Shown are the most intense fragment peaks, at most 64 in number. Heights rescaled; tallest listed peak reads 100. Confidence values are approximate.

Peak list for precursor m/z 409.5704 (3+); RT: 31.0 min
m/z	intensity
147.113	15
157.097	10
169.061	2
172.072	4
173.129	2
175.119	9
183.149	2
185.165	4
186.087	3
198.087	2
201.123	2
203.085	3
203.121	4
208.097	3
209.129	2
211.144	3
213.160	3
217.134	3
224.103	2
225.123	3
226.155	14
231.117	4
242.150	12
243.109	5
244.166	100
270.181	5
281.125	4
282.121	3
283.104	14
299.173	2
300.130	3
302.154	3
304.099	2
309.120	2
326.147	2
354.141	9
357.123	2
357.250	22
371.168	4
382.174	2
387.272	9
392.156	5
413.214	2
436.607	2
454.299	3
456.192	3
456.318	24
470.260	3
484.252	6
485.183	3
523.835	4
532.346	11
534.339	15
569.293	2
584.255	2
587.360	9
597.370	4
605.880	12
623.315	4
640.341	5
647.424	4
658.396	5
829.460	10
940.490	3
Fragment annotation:
m/z 147.113: y(1) +K
m/z 244.166: y(2) +P
m/z 357.250: y(3) +L
m/z 456.318: y(4) +V
m/z 587.360: y(5) +M
m/z 658.396: y(6) +A
m/z 829.460: y(8) +GN
m/z 157.097: b(2) +GV
m/z 270.181: b(3) +L
m/z 640.341: b(7)
m/z 226.155: y(2)-H2O
m/z 940.490: y(9)-NH3
m/z 623.315: b(7)-NH3
m/z 172.072: internal GN
m/z 183.149: internal LP-CO
m/z 185.165: internal VL-CO
m/z 186.087: internal QG
m/z 203.085: internal AM
m/z 203.121: internal MV-CO
m/z 211.144: internal LP
m/z 213.160: internal VL
m/z 231.117: internal MV
m/z 242.150: internal LQ
m/z 243.109: internal GNA
m/z 299.173: internal LQG
m/z 300.130: internal QGN
m/z 302.154: internal AMV
m/z 371.168: internal QGNA
m/z 413.214: internal LQGN
Interpretation: GVLQGNAMVLPK [99%]
Modifications: none
Elemental formula: C54H95N15O15S
Calculated mass: 1225.6853 Da
Bonds covered: 9 of 11
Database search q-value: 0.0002

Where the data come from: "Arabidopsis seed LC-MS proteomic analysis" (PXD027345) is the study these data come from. The material is from Arabidopsis thaliana. Recorded for this sample: strain: Columbia-0; material: germinating seeds; genotype: wild type; extract: total protein, chloroform/methanol precipitation, tryptic digest. The proteins underwent trypsin digestion. Run on Q Exactive HF, fragmented with HCD.